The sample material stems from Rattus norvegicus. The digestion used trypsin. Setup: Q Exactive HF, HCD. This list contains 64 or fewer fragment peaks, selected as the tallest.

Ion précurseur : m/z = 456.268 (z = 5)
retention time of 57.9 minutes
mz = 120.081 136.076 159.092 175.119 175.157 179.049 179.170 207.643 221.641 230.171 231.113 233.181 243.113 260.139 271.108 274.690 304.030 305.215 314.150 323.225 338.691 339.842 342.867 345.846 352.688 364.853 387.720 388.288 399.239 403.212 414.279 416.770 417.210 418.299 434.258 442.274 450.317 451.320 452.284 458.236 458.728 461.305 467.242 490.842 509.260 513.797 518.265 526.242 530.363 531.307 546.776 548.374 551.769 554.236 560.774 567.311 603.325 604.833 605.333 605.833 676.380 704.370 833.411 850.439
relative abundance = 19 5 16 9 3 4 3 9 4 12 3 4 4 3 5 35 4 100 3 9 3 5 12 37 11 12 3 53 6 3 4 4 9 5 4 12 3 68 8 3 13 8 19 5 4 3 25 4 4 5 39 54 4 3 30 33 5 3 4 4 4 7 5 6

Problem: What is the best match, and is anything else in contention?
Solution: [+304.2071]-FDHEM[+15.9949]FGLK[+304.2071]PK[+304.2071]
Confidence: probable
Also possible: none close

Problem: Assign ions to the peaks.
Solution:
305.22 → whole tag
451.32 → y1
548.37 → y2
274.69 → y2^2
567.31 → b2
120.08 → immonium F
352.69 → b3^2
417.21 → b4^2
452.28 → b1
704.37 → b3
833.41 → b4
490.84 → y3^2
530.36 → y2-H2O
676.38 → a3

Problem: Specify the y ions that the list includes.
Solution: y1, y2 and y3.

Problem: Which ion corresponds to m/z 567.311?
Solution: m/z 567.311: b2, the first 2 residues (FD), charge 1+.

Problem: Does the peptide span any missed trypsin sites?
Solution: No missed sites.